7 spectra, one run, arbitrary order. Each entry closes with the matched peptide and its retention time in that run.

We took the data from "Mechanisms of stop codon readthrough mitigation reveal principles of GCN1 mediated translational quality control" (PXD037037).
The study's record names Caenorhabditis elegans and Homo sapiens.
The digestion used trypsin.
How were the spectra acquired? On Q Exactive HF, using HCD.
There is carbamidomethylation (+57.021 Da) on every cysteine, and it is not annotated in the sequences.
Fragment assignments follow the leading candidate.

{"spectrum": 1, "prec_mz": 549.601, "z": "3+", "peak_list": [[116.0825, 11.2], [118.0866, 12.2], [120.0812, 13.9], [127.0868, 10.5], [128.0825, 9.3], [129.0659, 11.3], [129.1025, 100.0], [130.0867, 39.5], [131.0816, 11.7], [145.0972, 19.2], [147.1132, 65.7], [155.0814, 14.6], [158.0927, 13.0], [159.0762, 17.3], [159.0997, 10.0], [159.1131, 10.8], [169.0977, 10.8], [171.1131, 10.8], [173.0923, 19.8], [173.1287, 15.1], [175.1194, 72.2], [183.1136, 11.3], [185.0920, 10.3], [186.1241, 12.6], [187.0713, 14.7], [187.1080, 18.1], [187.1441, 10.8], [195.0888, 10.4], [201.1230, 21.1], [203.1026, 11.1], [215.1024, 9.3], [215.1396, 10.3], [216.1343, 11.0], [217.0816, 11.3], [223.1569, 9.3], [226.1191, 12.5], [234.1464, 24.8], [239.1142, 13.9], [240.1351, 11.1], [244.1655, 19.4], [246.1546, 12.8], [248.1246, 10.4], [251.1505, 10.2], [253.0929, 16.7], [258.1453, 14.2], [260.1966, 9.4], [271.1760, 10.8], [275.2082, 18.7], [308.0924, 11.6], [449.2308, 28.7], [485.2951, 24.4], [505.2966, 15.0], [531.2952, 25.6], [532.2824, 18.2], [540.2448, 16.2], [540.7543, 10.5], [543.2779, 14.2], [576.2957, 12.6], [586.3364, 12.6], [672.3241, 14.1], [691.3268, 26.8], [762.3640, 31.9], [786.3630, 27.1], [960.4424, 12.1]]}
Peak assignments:
- 129.1025: y1-H2O
- 147.1132: y1
- 130.0867: y1-NH3
- 762.3640: y7
- 786.3630: b7
- 691.3268: y6
- 275.2082: y2
- 187.1080: y3-NH3 2+
- 543.2779: b5
- 258.1453: b2
- 672.3241: b6
- 576.2957: y5
- 240.1351: b2-H2O
Proposed peptide: KEGEVENVADDADKK
Confidence: 99%
tR = 25.3 min

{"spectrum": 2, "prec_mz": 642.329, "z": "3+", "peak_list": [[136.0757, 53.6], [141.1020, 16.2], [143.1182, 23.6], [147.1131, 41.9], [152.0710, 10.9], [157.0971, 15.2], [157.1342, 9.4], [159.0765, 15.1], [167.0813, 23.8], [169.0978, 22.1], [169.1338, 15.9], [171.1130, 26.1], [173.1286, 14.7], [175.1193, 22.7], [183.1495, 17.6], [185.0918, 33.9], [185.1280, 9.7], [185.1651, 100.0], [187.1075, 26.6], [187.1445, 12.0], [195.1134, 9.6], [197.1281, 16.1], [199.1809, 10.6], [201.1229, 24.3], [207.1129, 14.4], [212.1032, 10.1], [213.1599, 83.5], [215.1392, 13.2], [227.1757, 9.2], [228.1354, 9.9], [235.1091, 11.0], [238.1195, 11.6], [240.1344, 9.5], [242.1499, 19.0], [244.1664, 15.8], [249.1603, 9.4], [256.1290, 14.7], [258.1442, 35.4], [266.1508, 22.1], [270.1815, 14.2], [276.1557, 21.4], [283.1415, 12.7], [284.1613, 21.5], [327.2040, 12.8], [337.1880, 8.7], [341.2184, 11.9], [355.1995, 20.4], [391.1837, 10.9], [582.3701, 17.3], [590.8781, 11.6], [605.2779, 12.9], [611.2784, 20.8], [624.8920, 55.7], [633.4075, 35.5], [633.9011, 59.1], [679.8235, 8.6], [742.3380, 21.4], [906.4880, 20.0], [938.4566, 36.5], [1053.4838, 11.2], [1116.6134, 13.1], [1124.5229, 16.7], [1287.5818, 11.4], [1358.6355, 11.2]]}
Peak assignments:
- 185.1651: a2
- 213.1599: b2
- 136.0757: immonium Y
- 147.1131: y1
- 938.4566: y8
- 258.1442: y2-H2O
- 266.1508: int PSV-H2O
- 284.1613: int PSV
- 276.1557: y2
- 742.3380: y6
- 355.1995: int APSV
- 1124.5229: y10
- 256.1290: int APS
- 605.2779: y5
- 238.1195: int APS-H2O
- 1287.5818: y11
- 1053.4838: y9
- 1358.6355: y12
- 391.1837: y3
Proposed peptide: VLAPSVAYADPVHVDDEK
Confidence: 99%
tR = 102.6 min

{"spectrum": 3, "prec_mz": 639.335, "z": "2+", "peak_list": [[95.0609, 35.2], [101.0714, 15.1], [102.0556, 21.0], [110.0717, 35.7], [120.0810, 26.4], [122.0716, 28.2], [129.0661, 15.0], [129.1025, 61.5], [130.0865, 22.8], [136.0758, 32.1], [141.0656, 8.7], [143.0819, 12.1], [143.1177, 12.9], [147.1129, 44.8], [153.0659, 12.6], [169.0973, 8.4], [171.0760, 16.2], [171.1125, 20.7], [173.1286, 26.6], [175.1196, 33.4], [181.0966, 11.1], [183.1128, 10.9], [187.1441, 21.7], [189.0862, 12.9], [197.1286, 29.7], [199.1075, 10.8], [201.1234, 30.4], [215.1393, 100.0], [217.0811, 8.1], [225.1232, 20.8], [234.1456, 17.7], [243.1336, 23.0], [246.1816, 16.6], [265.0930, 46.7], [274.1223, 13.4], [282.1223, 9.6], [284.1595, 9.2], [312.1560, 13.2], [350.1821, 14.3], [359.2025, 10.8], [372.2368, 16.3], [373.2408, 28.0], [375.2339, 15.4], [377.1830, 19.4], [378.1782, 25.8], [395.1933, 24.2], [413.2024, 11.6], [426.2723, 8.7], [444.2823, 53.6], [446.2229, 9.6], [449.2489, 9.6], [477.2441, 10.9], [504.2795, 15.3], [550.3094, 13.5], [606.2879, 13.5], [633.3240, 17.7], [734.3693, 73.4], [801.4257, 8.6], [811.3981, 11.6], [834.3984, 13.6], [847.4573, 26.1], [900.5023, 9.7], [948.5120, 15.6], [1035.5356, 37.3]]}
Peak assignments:
- 215.1393: a2
- 734.3693: y6
- 1035.5356: y9
- 175.1196: y1
- 847.4573: y7
- 243.1336: b2
- 102.0556: a1
- 225.1232: b2-H2O
- 633.3240: y5
- 948.5120: y8
- 375.2339: y3
- 504.2795: y4
- 312.1560: b3-H2O
- 413.2024: b4-H2O
Proposed peptide: ELSTITEESLR
Confidence: 99%
tR = 81.5 min

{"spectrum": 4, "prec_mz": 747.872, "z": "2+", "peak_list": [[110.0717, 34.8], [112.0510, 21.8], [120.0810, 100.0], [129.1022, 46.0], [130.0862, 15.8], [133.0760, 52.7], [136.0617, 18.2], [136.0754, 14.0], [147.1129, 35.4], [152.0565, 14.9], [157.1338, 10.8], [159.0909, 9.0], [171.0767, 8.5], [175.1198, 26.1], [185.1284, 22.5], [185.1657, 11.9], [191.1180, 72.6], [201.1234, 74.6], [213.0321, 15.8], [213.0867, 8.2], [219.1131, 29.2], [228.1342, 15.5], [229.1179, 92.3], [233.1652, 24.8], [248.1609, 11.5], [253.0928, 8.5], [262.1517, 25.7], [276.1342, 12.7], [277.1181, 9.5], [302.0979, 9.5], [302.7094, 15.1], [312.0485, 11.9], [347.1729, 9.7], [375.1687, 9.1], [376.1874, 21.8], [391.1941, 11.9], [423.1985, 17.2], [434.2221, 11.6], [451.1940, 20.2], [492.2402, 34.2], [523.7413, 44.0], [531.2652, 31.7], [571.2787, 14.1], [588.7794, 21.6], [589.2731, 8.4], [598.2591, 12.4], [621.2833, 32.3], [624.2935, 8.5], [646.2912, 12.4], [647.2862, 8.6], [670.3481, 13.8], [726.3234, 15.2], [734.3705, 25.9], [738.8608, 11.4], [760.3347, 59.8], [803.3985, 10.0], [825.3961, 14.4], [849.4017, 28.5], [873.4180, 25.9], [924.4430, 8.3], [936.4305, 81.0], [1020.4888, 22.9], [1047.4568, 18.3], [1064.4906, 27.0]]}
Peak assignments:
- 120.0810: immonium F
- 129.1022: y1-H2O
- 147.1129: y1
- 110.0717: immonium H
- 531.2652: b9 2+
- 588.7794: b10 2+
- 451.1940: b4
- 423.1985: a4
- 130.0862: y1-NH3
- 726.3234: b6
- 825.3961: b7
- 571.2787: y5
- 670.3481: y6
- 598.2591: b5
- 434.2221: y4
- 248.1609: y2
- 738.8608: parent-H2O 2+
- 624.2935: b11 2+
- 924.4430: b8
- 213.0867: b2
Proposed peptide: [Gln->pyro-Glu]-QTTHFQVVHDATK
Confidence: 99%
tR = 53.6 min

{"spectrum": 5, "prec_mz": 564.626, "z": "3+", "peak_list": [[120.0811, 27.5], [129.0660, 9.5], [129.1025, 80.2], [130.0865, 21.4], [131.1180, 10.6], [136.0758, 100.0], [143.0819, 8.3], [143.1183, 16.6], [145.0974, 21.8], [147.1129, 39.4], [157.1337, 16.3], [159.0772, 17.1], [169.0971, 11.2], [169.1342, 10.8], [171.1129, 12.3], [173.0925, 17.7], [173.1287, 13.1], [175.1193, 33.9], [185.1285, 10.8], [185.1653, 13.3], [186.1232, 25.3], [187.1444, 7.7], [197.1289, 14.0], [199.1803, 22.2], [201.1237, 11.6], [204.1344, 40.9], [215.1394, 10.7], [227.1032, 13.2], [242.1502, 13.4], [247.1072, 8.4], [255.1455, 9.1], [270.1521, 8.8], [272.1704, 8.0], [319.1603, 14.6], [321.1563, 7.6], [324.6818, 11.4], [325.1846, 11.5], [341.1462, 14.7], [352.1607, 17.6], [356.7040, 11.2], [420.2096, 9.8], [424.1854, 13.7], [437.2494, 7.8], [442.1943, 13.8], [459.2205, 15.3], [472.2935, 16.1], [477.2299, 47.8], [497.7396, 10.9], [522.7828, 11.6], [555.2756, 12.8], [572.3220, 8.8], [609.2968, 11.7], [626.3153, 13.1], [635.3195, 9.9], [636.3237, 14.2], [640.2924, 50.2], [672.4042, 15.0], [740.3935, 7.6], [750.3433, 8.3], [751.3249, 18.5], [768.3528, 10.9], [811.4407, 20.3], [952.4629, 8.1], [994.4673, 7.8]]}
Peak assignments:
- 136.0758: immonium Y
- 129.1025: y1-H2O
- 640.2924: y6
- 477.2299: y5
- 204.1344: y2
- 147.1129: y1
- 186.1232: b2
- 130.0865: y1-NH3
- 751.3249: y7-NH3
- 159.0772: int GT
- 157.1337: int LA-CO
- 459.2205: y5-H2O
- 341.1462: int PEN
- 319.1603: y3
- 197.1289: int TL-H2O
- 442.1943: int PENT
- 242.1502: int LQ
- 227.1032: int PE
- 626.3153: int PENTLA
- 555.2756: int PENTL
- 609.2968: b6-H2O
- 169.0971: b2-NH3
- 768.3528: y7
- 185.1285: int LA
- 215.1394: int TL
- 420.2096: y4
- 750.3433: y7-H2O
- 952.4629: y9
- 187.1444: int TL-CO
- 740.3935: b7
Proposed peptide: GKPENTLALQYGTDGK
Confidence: 99%
tR = 63.2 min

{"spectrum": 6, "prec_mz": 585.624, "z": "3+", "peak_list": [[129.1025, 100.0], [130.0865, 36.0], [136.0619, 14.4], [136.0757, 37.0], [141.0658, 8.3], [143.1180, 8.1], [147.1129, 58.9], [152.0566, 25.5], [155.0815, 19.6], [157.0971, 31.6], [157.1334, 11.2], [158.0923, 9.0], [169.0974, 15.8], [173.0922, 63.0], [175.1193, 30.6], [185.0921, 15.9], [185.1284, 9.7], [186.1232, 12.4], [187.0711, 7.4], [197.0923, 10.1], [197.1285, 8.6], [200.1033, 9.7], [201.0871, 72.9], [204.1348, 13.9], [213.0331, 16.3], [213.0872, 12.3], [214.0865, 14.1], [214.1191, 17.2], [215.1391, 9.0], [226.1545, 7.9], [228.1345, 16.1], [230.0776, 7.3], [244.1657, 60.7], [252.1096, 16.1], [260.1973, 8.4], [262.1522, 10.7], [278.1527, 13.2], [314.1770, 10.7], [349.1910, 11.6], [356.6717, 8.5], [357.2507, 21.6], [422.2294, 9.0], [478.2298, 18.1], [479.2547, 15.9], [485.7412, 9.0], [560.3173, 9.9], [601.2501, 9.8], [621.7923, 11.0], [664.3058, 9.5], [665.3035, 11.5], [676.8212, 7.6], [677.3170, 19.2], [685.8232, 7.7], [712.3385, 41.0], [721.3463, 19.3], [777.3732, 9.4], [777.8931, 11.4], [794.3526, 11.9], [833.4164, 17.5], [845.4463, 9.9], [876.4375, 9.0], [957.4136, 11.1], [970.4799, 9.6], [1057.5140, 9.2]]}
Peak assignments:
- 129.1025: y1-H2O
- 201.0871: b2
- 173.0922: a2
- 147.1129: y1
- 712.3385: y14-H2O 2+
- 130.0865: y1-NH3
- 721.3463: y14 2+
- 677.3170: y13-NH3 2+
- 478.2298: y4
- 833.4164: y8
- 278.1527: y2
- 349.1910: y3
- 777.8931: y15 2+
- 621.7923: y12 2+
- 314.1770: b3
- 970.4799: y9
- 1057.5140: y10
- 485.7412: y9 2+
- 685.8232: y13 2+
- 676.8212: y13-H2O 2+
Proposed peptide: AELAQNASHGQGIEAMK
Confidence: 99%
tR = 51.7 min

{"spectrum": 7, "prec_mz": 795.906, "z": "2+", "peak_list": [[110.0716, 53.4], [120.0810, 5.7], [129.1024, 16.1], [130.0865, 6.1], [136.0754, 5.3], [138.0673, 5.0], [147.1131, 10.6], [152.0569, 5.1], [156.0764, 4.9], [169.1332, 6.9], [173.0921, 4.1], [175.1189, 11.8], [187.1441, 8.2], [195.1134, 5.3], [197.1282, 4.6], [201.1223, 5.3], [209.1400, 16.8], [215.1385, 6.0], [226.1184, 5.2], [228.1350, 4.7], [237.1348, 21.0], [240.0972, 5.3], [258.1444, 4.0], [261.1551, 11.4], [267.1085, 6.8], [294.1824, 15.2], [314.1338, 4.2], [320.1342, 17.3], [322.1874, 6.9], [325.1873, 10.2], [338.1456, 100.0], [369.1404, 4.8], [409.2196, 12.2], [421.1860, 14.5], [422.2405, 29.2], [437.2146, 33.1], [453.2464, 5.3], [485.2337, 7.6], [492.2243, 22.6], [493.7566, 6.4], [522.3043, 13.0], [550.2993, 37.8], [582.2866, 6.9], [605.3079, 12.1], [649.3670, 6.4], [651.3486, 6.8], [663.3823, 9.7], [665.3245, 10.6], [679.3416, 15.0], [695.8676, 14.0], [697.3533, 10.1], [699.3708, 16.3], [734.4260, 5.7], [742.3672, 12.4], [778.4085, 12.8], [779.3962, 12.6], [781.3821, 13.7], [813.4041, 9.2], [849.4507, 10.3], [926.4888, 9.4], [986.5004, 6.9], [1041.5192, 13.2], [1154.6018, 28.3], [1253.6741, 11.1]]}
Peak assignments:
- 338.1456: b3
- 110.0716: immonium H
- 550.2993: b5
- 437.2146: b4
- 1154.6018: y10
- 492.2243: y4
- 237.1348: int HV
- 320.1342: b3-H2O
- 209.1400: int HV-CO
- 129.1024: y1-H2O
- 421.1860: y3
- 695.8676: y12 2+
- 1041.5192: y9
- 522.3043: a5
- 778.4085: b7
- 742.3672: y6
- 409.2196: a4
- 605.3079: y5
- 261.1551: y2
- 1253.6741: y11
- 665.3245: b6
- 147.1131: y1
- 849.4507: b8
- 926.4888: y8
- 813.4041: y7
- 322.1874: int LAH
- 986.5004: b9
- 267.1085: int EH
- 493.7566: b9 2+
- 130.0865: y1-NH3
- 173.0921: a2
Proposed peptide: AEHVLDLAHIACNK
Confidence: 99%
tR = 84.4 min